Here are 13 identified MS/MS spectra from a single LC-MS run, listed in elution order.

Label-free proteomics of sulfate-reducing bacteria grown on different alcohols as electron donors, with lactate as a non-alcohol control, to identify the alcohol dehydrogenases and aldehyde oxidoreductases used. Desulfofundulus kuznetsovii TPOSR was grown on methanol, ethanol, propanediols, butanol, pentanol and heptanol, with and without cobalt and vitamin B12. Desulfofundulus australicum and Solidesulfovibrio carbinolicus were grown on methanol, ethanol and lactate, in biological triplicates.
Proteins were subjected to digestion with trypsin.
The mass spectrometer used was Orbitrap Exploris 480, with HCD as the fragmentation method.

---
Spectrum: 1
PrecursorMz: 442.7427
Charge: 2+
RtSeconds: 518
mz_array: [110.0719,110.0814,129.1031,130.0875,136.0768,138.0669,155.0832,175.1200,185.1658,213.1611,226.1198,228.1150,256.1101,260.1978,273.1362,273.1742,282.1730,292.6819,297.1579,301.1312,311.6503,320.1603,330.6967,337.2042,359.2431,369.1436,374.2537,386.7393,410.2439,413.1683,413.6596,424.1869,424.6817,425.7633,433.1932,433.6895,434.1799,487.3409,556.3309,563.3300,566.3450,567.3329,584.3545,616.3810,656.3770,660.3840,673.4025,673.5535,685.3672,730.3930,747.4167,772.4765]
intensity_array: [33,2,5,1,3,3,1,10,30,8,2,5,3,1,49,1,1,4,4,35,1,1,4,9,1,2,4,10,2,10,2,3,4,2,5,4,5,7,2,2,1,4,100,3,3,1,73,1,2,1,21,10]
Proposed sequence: HYPQALR (very likely)
Formula: C40H61N13O10
Bonds covered: 4 of 6
Fragment annotation:
  110.07 imm. H
  136.08 imm. Y
  175.12 y1
  226.12 int. PQ
  273.14 a2
  292.68 y5++
  297.16 int. PQA
  301.13 b2
  359.24 y3
  410.24 int. PQAL
  567.33 y5-NH3
  584.35 y5
  730.39 y6-NH3
  747.42 y6
Probable second peptide in the scan: LVGEIAKR [z=2] - b2 213.16, y3 374.25, y4 487.34, y5 616.38, y6 673.40, y7 772.48

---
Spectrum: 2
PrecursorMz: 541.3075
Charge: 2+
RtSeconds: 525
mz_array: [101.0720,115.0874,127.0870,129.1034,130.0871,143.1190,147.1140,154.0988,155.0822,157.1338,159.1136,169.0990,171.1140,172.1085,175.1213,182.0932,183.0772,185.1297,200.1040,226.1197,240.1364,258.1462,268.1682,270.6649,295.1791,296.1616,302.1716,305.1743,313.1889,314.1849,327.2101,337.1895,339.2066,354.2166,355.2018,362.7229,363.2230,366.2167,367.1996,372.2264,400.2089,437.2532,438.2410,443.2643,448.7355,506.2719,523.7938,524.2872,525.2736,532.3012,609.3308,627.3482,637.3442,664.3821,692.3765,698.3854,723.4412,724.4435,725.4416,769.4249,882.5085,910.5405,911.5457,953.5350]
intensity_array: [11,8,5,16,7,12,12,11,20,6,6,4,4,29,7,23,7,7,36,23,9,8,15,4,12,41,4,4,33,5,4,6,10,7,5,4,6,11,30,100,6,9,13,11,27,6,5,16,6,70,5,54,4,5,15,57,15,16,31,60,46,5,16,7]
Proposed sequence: QALAASPAPQK (near certain)
Formula: C47H80N14O15
Bonds covered: 8 of 10
Fragment annotation:
  101.07 a1
  129.10 y1-H2O
  130.09 y1-NH3
  147.11 y1
  157.13 int. AL-CO
  169.10 int. PA
  172.11 a2
  182.09 b2-H2O
  183.08 b2-NH3
  185.13 int. AL
  200.10 b2
  226.12 int. PQ
  258.15 y2-NH3
  270.66 y5++
  295.18 b3-H2O
  296.16 b3-NH3
  305.17 y6-H2O++
  313.19 b3
  354.22 y3-H2O
  355.20 y3-NH3
  366.22 b4-H2O
  367.20 b4-NH3
  372.23 y3
  437.25 b5-H2O
  438.24 b5-NH3
  443.26 y4
  524.29 b6-H2O
  525.27 b6-NH3
  532.30 precursor-H2O++
  627.35 y6
  692.38 b8-H2O
  698.39 y7
  769.42 y8
  882.51 y9

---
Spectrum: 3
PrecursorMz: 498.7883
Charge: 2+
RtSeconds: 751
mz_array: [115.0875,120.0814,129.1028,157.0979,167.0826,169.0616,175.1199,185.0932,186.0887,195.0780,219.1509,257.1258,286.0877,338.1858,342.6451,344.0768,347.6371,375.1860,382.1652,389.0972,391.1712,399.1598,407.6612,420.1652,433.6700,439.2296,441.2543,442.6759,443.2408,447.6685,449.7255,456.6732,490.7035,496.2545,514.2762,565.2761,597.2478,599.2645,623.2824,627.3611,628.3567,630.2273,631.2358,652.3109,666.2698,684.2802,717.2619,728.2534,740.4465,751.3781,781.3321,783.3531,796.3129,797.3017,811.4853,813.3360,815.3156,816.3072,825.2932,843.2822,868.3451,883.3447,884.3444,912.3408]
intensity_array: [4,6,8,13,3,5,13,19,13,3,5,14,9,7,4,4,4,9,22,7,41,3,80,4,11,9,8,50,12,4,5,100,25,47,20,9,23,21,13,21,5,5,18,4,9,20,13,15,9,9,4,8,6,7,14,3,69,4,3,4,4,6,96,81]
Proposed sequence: GQALIAPGNR (very likely)
Formula: C42H73N15O13
Bonds covered: 6 of 9
Fragment annotation:
  169.06 b2-NH3
  175.12 y1
  186.09 b2
  257.13 b3
  443.24 y4
  514.28 y5
  627.36 y6
  740.45 y7
  811.49 y8

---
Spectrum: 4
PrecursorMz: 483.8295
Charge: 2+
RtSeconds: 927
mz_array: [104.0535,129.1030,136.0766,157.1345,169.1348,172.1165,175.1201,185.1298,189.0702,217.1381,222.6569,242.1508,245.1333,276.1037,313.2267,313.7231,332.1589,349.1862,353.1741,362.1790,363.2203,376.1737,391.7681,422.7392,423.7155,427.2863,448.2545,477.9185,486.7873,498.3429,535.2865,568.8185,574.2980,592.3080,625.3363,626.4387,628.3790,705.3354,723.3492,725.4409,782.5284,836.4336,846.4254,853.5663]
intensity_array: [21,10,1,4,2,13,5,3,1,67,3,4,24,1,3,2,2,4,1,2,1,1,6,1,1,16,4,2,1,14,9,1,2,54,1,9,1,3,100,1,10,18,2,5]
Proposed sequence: IAGVKPLLR (near certain)
Formula: C45H83N13O10
Bonds covered: 6 of 8
Fragment annotation:
  157.13 a2
  175.12 y1
  185.13 b2
  242.15 b3
  313.72 y5++
  391.77 y7++
  427.29 y8++
  498.34 y4
  626.44 y5
  782.53 y7
  853.57 y8
Probable second peptide in the scan: MLMGSVSSR [z=2] - b2 245.13, y3 349.19, b3 376.17, y4 448.25, y5 535.29, y6 592.31, y7 723.35, y8 836.43

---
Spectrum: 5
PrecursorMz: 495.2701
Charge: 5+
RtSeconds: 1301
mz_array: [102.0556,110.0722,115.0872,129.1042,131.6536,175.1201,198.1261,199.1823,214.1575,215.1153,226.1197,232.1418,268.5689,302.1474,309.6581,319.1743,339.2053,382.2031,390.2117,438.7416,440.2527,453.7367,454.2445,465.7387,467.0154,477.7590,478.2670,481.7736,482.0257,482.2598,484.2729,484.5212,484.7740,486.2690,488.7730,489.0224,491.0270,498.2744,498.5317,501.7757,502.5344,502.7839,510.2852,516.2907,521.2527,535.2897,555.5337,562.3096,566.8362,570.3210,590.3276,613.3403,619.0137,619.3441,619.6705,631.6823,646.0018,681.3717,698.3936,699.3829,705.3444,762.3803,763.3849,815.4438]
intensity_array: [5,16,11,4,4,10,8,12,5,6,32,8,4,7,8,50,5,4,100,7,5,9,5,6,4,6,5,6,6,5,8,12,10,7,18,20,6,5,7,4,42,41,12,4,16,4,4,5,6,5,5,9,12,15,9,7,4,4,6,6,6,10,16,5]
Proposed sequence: PQITVTEHLLLHQKESPMASGR (near certain)
Formula: C107H178N32O33S
Bonds covered: 12 of 21
Fragment annotation:
  102.06 imm. E
  110.07 imm. H
  175.12 y1
  198.13 a2
  215.12 y2-NH3
  226.12 b2
  232.14 y2
  302.15 y3-NH3
  309.66 y6++
  319.17 y3
  339.21 b3
  390.21 y4
  440.25 b4
  453.74 b8++
  510.29 b9++
  521.25 y5
  619.01 b16+++
  619.34 b16+++ isotope
  705.34 y7

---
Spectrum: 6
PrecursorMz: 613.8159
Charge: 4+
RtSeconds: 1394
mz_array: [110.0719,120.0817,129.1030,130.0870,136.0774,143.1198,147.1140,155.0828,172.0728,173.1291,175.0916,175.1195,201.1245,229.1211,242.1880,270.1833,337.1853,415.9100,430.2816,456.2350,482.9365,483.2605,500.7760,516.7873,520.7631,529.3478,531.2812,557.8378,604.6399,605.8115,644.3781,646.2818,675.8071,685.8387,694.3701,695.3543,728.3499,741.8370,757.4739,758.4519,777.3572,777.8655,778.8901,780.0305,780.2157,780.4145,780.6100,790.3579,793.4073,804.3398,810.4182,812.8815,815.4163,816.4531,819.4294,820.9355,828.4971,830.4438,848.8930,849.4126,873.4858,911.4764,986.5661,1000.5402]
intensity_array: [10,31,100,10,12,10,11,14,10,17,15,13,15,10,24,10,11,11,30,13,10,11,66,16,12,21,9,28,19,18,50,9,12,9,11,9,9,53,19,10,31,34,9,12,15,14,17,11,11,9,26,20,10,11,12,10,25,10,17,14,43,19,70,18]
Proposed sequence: GYEIHHGVTETSGNAAALDVIAAR (very likely)
Formula: C105H166N32O36
Bonds covered: 9 of 23
Fragment annotation:
  110.07 imm. H
  136.08 imm. Y
  175.12 y1
  430.28 y4
  529.35 y5
  644.38 y6
  675.81 b13-H2O++
  741.84 b14++
  757.47 y7
  777.36 b15++
  777.87 b15++ isotope
  780.41 y16++
  812.88 b16++
  820.94 y17-H2O++
  828.50 y8

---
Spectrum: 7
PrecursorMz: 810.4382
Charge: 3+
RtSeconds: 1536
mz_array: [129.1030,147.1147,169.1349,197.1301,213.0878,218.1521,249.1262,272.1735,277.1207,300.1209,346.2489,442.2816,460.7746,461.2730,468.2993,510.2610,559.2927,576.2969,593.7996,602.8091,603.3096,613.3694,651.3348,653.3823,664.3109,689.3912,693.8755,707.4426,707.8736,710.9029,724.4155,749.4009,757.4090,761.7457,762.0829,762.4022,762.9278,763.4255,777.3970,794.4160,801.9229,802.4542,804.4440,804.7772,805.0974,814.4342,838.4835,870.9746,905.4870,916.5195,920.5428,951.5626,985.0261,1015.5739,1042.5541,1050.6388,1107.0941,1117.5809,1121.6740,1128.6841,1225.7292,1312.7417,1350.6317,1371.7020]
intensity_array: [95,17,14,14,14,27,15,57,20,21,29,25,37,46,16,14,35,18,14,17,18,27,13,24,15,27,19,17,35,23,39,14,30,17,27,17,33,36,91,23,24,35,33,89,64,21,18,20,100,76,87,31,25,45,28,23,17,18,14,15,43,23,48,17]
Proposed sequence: NYRETIKPDSPLVNLIDDKAK (very likely)
Formula: C107H177N29O35
Bonds covered: 15 of 20
Fragment annotation:
  129.10 y1-H2O
  147.11 y1
  213.09 int. PD
  218.15 y2
  300.12 int. PDS
  346.25 y3
  461.27 y4
  510.26 int. PDSPL
  559.29 b9++
  576.30 y5
  593.80 b10-H2O++
  602.81 b10++
  603.31 b10++ isotope
  613.37 y11++
  651.33 b11++
  664.31 b5
  689.39 y6
  707.87 b12++
  749.40 a6
  757.41 b13++
  762.93 y14++
  763.43 y14++ isotope
  777.40 b6
  804.44 precursor-H2O+++
  804.78 precursor-NH3+++
  814.43 b14++
  870.97 b15++
  905.49 b7
  916.52 y8
  985.03 b17++
  1015.57 y9
  1042.55 b18++
  1117.58 b9
  1128.68 y10
  1225.73 y11
  1312.74 y12
Probable second peptide in the scan: EFVTLSYKNPDGSAPVAGQPVPR [z=3] - y2 272.17, b2 277.12, y4 468.30, y6 653.38, y7 724.42, y9 920.54

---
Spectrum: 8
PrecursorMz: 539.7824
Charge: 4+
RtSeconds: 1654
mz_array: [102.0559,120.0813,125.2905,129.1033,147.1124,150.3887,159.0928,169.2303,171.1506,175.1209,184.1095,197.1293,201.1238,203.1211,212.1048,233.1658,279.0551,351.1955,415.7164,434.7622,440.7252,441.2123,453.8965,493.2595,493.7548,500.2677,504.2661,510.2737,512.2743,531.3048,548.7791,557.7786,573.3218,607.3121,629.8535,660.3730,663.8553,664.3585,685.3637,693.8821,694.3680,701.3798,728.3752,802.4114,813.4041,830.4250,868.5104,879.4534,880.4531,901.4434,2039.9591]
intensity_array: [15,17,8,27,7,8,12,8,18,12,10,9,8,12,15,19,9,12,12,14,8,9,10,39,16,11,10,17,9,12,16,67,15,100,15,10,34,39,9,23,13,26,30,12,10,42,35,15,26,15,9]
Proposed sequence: FRPTAQEIVEVMTEHGRR (very likely)
Formula: C92H150N30O28S
Bonds covered: 8 of 17
Fragment annotation:
  102.06 imm. E
  120.08 imm. F
  175.12 y1
  201.12 b3++
  351.20 b6++
  415.72 b7++
  493.26 y8++
  548.78 y9-H2O++
  557.78 y9++
  573.32 b5
  607.31 y10++
  663.86 y11++
  664.36 y11++ isotope
  701.38 b6
  728.38 y12++
  813.40 b7-NH3
  830.43 b7

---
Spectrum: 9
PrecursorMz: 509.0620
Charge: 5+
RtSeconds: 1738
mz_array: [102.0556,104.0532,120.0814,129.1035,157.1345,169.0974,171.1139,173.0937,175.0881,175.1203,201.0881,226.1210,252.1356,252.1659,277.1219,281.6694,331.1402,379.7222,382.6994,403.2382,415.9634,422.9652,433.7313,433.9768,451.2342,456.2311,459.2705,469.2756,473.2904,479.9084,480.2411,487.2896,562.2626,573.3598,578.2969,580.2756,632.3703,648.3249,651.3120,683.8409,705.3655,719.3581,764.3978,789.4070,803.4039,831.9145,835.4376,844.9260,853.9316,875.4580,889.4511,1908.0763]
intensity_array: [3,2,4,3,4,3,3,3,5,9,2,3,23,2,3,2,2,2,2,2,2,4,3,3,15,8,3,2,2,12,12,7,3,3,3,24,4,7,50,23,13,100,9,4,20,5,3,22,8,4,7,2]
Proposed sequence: TRGHYTRFEFAAPATAIAEFER (very likely)
Formula: C115H169N33O33
Bonds covered: 10 of 21
Fragment annotation:
  102.06 imm. E
  120.08 imm. F
  169.10 int. AP
  173.09 int. AT
  175.12 y1
  201.09 int. AE
  226.12 y3++
  277.12 int. FE
  382.70 y6++
  451.23 y3
  456.23 b11+++
  479.91 b12+++
  480.24 b12+++ isotope
  562.26 y4-H2O
  580.28 y4
  648.32 b10++
  651.31 y5
  683.84 b11++
  719.36 b12++
  764.40 y6
  803.40 b14++
  835.44 y7
  844.93 b15-H2O++
  853.93 b15++
  889.45 b16++

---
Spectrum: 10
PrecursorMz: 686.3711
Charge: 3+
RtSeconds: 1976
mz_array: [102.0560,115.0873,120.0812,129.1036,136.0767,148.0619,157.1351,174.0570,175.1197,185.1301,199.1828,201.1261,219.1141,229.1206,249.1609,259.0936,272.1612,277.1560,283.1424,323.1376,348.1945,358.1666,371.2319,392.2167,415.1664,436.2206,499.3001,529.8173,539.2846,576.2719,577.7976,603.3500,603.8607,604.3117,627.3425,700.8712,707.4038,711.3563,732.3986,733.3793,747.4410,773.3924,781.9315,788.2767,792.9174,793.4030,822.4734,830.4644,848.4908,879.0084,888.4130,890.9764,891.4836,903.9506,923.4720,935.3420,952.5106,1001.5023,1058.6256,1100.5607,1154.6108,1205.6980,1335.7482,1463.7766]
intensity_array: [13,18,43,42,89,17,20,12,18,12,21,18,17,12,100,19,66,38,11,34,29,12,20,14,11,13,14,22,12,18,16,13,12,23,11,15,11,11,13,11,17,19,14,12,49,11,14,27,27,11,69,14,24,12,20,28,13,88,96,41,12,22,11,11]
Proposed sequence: YIAFVEEFPLTTSGKVQK (very likely)
Formula: C97H149N21O28
Bonds covered: 8 of 17
Fragment annotation:
  102.06 imm. E
  120.08 imm. F
  129.10 y1-H2O
  136.08 imm. Y
  249.16 a2
  277.16 b2
  348.19 b3
  529.82 y10++
  603.35 y11++
  732.40 y13++
  747.44 y7
  781.93 y14++
  848.49 y8
  890.98 y16++
  891.48 y16++ isotope
  1058.63 y10
  1205.70 y11
  1463.78 y13
Probable second peptide in the scan: TGLVIDAYFSGTK [z=2] - b3 272.16, b4 371.23, y4 392.22, y5 539.28, y7 773.39, y8 888.41, y9 1001.50

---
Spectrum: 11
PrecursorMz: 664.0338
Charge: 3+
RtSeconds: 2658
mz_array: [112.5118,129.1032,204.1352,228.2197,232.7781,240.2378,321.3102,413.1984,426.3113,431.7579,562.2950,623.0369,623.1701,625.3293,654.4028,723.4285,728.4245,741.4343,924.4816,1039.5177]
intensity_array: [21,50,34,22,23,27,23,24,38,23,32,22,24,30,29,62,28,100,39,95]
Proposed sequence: KLLAPMSPIDSMEFLLGK (very likely)
Formula: C91H152N20O25S2
Bonds covered: 6 of 17
Fragment annotation:
  129.10 y1-H2O
  204.14 y2
  426.31 b4
  625.33 y11++
  654.40 b6
  723.43 b7-H2O
  741.43 b7
  924.48 y8
  1039.52 y9

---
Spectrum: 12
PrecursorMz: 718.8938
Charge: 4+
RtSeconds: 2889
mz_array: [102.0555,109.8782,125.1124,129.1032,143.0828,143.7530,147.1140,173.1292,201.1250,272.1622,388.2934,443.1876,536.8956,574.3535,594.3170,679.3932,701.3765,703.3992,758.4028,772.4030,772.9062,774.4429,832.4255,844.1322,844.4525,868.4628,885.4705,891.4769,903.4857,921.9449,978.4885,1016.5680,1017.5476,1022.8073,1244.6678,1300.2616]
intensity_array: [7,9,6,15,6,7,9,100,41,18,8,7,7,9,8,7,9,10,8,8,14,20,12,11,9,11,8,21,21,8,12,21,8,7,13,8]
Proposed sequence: SLAAGQDAGFKVLAGEIDILEAEADKIK (very likely)
Formula: C127H210N32O43
Bonds covered: 13 of 27
Fragment annotation:
  102.06 imm. E
  129.10 y1-H2O
  143.08 int. AA
  147.11 y1
  173.13 a2
  201.13 b2
  272.16 b3
  388.29 y3
  574.35 y5
  679.39 y12++
  703.40 y6
  758.40 b16++
  772.40 y14++
  772.91 y14++ isotope
  774.44 y7
  844.13 y24+++
  885.47 y8-H2O
  891.48 y26+++
  903.49 y8
  1016.57 y9
  1244.67 y11

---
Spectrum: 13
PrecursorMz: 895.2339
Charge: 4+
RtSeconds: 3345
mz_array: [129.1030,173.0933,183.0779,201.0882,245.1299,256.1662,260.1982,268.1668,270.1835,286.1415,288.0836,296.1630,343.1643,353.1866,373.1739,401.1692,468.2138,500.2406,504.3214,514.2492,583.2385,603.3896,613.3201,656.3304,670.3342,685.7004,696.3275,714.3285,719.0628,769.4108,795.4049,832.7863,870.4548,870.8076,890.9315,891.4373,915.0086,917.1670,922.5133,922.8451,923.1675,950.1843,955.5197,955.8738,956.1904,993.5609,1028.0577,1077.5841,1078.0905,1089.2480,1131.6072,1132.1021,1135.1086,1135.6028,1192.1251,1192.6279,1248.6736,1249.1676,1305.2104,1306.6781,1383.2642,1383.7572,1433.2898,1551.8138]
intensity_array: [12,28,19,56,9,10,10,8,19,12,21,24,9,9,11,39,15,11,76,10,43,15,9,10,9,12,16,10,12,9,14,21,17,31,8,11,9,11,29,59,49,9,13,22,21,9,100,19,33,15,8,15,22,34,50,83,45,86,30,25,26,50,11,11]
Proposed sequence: EALGDDLVGVILNDVPEHFREEAETLIVPFLK (very likely)
Formula: C163H257N39O51
Bonds covered: 13 of 31
Fragment annotation:
  129.10 y1-H2O
  173.09 a2
  183.08 b2-H2O
  201.09 b2
  245.13 int. PF
  256.17 int. VGV
  260.20 y2
  270.18 int. LVG
  286.14 int. LGD
  288.08 int. GDD
  296.16 b3-H2O
  343.16 int. LND
  353.19 b4-H2O
  401.17 int. LGDD
  468.21 b5-H2O
  504.32 y4
  583.24 b6-H2O
  603.39 y5
  685.70 y17+++
  696.33 b7-H2O
  714.33 b7
  795.40 b8-H2O
  832.79 y21+++
  870.45 y22+++
  915.01 y15++
  922.51 y24+++
  922.85 y24+++ isotope
  955.52 y25+++
  1028.06 y17++
  1077.58 y18++
  1078.09 y18++ isotope
  1135.11 y19++
  1135.60 y19++ isotope
  1192.13 y20++
  1192.63 y20++ isotope
  1248.67 y21++
  1249.17 y21++ isotope
  1305.21 y22++
  1383.26 y24++
  1383.76 y24++ isotope